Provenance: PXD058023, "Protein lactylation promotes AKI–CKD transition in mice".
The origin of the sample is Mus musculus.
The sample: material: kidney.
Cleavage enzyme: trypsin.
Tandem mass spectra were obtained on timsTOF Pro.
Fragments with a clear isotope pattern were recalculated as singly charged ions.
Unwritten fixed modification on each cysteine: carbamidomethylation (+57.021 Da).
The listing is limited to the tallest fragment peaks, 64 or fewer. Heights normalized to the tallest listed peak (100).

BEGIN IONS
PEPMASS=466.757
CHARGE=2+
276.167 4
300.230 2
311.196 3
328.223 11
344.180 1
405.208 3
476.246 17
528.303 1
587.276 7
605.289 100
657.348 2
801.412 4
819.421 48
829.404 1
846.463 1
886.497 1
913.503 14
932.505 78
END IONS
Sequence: LK[hydroxyisobutyryl]EAETR (probable)
Explained intensity: 94%; Bonds covered: 5 of 6; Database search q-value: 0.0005; Measured neutral mass: 931.499 Da; Order not fixed by the main ion series: T6-R7
Matched peaks: 276.167 y2 | 405.208 y3 | 476.246 y4 | 605.289 y5 | 819.421 y6 | 328.223 b2 | 528.303 b4 | 657.348 b5 | 587.276 y5-H2O | 801.412 y6-H2O | 311.196 b2-NH3 | 300.230 a2 | 932.505 prec | 344.180 int(K[hydroxyisobutyryl]E)